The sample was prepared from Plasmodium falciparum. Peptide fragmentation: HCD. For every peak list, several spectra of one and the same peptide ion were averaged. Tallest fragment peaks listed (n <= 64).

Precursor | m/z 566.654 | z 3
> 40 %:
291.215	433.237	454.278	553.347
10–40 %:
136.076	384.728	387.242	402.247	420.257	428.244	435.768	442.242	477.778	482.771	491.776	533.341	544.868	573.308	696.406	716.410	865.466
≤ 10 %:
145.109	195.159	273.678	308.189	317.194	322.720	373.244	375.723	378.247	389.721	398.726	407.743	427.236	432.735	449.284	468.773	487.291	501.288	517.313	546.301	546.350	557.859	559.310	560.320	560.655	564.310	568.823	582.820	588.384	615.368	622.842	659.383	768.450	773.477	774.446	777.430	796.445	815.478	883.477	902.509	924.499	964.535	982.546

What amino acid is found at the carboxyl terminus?
Lysine [K].

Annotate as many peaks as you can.
291.215: y1, 454.278: y2, 553.347: y3, 716.410: y4, 815.478: y5, 902.509: y6, 546.350: b2, 273.678: b2++, 317.194: b3++, 796.445: b4, 398.726: b4++, 883.477: b5, 442.242: b5++, 982.546: b6, 491.776: b6++, 573.308: b7++, 622.842: b8++, 615.368: b3-H2O, 308.189: b3-H2O++, 389.721: b4-H2O++, 865.466: b5-H2O, 433.237: b5-H2O++, 964.535: b6-H2O, 482.771: b6-H2O++, 768.450: a4, 560.655: prec-H2O+++, 136.076: imm Y, 145.109: whole tag

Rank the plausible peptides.
[iTRAQ4plex]-K[iTRAQ4plex]ESYSVYVYK[iTRAQ4plex]
Estimated confidence: 99%
Competing matches: -

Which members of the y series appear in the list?
y1, y2, y3, y4, y5 and y6.

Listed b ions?
b2, b3, b4, b5, b6, b7 and b8.

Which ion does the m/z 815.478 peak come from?
m/z 815.478 = y5; the last 5 residues (VYVYK), charge 1+.